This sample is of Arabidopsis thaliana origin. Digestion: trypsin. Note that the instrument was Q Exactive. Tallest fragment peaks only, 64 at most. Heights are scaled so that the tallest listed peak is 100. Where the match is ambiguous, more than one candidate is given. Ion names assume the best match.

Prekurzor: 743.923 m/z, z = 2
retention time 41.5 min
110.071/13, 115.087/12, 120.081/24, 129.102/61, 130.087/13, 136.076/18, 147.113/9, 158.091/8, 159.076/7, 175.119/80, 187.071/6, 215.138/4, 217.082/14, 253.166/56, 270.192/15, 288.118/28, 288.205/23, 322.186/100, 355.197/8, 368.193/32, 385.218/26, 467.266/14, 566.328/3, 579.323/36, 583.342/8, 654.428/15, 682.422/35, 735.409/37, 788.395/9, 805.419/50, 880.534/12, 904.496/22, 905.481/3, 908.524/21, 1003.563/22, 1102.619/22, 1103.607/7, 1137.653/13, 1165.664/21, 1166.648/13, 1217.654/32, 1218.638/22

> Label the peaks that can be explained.
175.119  y1 +R
322.186  y2 +F
579.323  y4 +KE
805.419  y6 +PE
904.496  y7 +V
1003.563  y8 +V
1102.619  y9 +V
1217.654  y10 +D
270.192  b2 +LR
385.218  b3 +D
682.422  b6 +VVV
908.524  b8 +PE
1165.664  b10 +KE
583.342  b10++
158.091  y1-NH3
788.395  y6-NH3
253.166  b2-NH3
368.193  b3-NH3
467.266  b4-NH3
566.328  b5-NH3
654.428  a6
735.409  precursor-NH3++
355.197  int PEK
120.081  immonium F

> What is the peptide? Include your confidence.
1) LRDVVVPEKEFR (99%)

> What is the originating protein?
Probable inactive receptor kinase At3g02880 (At3g02880, Q9M8T0), residues 375 to 386; it is shared, with other genes numbering 2.

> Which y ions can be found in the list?
y1, y2, y4, y6, y7, y8, y9 and y10.

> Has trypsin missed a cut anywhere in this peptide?
Uncut after R2 and K9; total 2.